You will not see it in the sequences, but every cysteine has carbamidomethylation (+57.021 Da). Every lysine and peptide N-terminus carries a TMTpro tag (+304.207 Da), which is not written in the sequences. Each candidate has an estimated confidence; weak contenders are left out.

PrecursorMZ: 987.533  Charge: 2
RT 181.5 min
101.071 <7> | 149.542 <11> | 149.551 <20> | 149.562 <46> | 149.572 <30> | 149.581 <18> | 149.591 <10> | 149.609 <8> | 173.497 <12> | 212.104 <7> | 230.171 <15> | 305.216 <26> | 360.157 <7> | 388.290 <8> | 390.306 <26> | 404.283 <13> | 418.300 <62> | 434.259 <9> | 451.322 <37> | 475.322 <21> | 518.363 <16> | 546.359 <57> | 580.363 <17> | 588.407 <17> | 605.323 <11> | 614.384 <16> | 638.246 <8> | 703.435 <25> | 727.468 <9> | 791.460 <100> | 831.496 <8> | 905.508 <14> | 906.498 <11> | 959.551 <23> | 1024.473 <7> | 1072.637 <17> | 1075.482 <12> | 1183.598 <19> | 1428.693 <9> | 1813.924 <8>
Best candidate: VAIDQQLTQQQLNGN 99%
Backbone bonds with an ion: 7 of 14
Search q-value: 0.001
Taxon: Mus musculus
Measured neutral mass: 1973.051 Da
Residues the ladder does not order: T8-N15
Peak labels:
* 101.07 = imm. Q
* 305.22 = cleaved tag
* 404.28 = b1
* 475.32 = b2
* 588.41 = b3
* 703.44 = b4
* 831.50 = b5
* 959.55 = b6
* 1072.64 = b7

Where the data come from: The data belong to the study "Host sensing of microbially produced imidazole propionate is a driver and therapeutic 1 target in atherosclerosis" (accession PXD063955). In terms of species, the sample is from Mus musculus. Proteins were subjected to digestion with trypsin. The measurements used Orbitrap Fusion as the mass spectrometer and HCD for fragmentation.